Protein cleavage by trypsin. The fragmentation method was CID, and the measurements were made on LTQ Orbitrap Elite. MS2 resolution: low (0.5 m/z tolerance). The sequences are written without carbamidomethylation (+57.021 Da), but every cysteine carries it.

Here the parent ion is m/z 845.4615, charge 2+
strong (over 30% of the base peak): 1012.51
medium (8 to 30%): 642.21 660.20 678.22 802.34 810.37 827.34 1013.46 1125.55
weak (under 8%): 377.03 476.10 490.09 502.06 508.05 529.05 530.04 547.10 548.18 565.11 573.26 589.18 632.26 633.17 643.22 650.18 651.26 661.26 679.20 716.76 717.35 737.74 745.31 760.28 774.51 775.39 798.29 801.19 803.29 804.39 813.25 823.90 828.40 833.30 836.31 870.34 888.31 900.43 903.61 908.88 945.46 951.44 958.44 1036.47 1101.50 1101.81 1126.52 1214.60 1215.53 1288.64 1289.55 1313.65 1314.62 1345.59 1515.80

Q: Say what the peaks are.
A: y(3) +SDR 377.03 | y(4) +V 476.10 | y(5) +L 589.18 | y(7) +GV 745.31 | y(8) +G 802.34 | y(10) +PI 1012.51 | y(11) +L 1125.55 | y(12) +Y 1288.64 | y(13) +G 1345.59 | y(14)^2 +S 716.76 | y(15)^2 +S 760.28 | b(6) 565.11 | b(7) +L 678.22 | b(9) +PI 888.31 | b(10) +G 945.46 | b(12) +GV 1101.50 | b(13) +L 1214.60 | b(14) +V 1313.65 | b(16) +SD 1515.80 | b(6)-18 547.10 | b(7)-18 660.20 | b(9)-18 870.34 | a(7) 650.18 | precursor-18^2 836.31 | b(6)-18 M+1 548.18 | b(7)-18 M+1 661.26 | b(7) M+1 679.20 | y(8) M+1 803.29 | y(10) M+1 1013.46 | y(11) M+1 1126.52 | b(13) M+1 1215.53 | y(12) M+1 1289.55 | b(14) M+1 1314.62

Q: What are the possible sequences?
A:
#1 GLSSGYLPIGGVLVSDR | confident, 99%